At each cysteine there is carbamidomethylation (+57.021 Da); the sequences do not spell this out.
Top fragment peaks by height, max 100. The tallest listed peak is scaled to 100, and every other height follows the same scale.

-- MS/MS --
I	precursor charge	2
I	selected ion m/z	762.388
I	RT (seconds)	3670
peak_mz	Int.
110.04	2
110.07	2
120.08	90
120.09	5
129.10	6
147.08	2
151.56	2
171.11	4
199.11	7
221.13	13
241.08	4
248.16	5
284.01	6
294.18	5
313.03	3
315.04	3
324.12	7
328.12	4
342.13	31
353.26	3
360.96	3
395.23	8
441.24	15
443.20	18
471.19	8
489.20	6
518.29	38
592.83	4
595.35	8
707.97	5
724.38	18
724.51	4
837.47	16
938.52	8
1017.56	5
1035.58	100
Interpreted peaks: 248.16 y2, 395.23 y3, 595.35 y5, 724.38 y6, 837.47 y7, 938.52 y8, 1035.58 y9, 518.29 y9++, 241.08 b2, 342.13 b3, 489.20 b4, 129.10 y1-H2O, 1017.56 y9-H2O, 324.12 b3-H2O, 471.19 b4-H2O, 171.11 PT-CO internal, 199.11 PT internal, 120.08 imm F
Proposed sequence: (pyro)-QETFPTLETVFTK - 0.99
Calculated monoisotopic mass: 1522.7555 Da
Backbone bonds with an ion: 9 of 12
Taxon: Homo sapiens
Observed mass: 1522.761 Da
Order taken from the database: Q1-E2, T9-V10, T12-K13

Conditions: Origin (species): Homo sapiens. Digestion enzyme: trypsin. Fragmentation | HCD.